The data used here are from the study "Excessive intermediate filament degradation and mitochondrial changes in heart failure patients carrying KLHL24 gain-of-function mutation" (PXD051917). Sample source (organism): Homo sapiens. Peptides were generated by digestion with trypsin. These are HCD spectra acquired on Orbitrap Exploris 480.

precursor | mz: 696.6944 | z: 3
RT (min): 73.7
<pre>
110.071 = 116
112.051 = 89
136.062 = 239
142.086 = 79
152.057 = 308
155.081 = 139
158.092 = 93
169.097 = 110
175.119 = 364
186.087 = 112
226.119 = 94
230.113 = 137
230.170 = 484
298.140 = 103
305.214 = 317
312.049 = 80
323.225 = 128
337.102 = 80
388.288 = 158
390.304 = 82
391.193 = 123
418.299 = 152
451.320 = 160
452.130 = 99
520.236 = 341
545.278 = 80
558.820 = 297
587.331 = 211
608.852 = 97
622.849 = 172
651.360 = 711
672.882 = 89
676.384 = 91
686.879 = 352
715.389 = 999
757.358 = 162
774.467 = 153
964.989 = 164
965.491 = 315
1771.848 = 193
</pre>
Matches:
1. [TMTpro]-RLQGLEDGAGAGPAENAAS: high
Chemical formula: C80[13C]7H143N25[15N]2O32
Mass error: +2.2 ppm
Matched intensity: 42%
Bonds covered: 6 of 18
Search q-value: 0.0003
Order not fixed by the main ion series: R1-D7, P13-S19
Annotation:
186.087,GAG internal
226.119,AGP internal
230.113,y3-H2O
298.140,PAE internal
305.214,whole tag
558.820,b7++
587.331,b8++
622.849,b9++
651.360,b10++
686.879,b11++
715.389,b12++